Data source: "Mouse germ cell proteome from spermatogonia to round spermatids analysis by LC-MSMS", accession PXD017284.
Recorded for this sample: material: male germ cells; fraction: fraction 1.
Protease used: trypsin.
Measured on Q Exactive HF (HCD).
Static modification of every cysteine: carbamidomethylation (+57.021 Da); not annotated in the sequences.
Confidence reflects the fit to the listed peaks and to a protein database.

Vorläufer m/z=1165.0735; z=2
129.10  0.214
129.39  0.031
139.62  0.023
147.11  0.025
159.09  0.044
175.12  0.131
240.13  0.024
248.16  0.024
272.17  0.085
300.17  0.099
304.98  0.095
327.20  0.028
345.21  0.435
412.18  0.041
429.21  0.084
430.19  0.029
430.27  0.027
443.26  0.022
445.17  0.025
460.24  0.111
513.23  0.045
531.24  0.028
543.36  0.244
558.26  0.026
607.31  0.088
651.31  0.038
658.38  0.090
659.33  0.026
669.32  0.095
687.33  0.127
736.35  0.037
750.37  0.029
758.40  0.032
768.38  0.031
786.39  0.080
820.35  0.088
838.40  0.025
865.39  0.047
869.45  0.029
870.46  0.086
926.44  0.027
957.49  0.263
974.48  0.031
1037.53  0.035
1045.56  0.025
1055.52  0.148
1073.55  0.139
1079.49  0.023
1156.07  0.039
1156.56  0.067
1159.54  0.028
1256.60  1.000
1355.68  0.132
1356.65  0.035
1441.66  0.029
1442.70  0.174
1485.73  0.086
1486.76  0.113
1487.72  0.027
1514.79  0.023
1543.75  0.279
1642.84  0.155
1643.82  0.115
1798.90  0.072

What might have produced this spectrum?
EDKGTGVVTSVPSDSPDDLAALR (prob. 99%)

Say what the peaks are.
y1 +R at 175.12; y4 +AAL at 430.27; y5 +L at 543.36; y6 +D at 658.38; y8 +PD at 870.46; y9 +S at 957.49; y11 +SD at 1159.54; y12 +P at 1256.60; y13 +V at 1355.68; y14 +S at 1442.70; y15 +T at 1543.75; y16 +V at 1642.84; y18 +GV at 1798.90; b4 at 430.19; b5 +T at 531.24; b7 +GV at 687.33; b8 +V at 786.39; b10 +TS at 974.48; b11 +V at 1073.55; b4-H2O at 412.18; b5-H2O at 513.23; b7-H2O at 669.32; b8-H2O at 768.38; b11-H2O at 1055.52; b15-H2O at 1441.66; a7 at 659.33; a8 at 758.40; p-H2O++ at 1156.07; p-NH3++ at 1156.56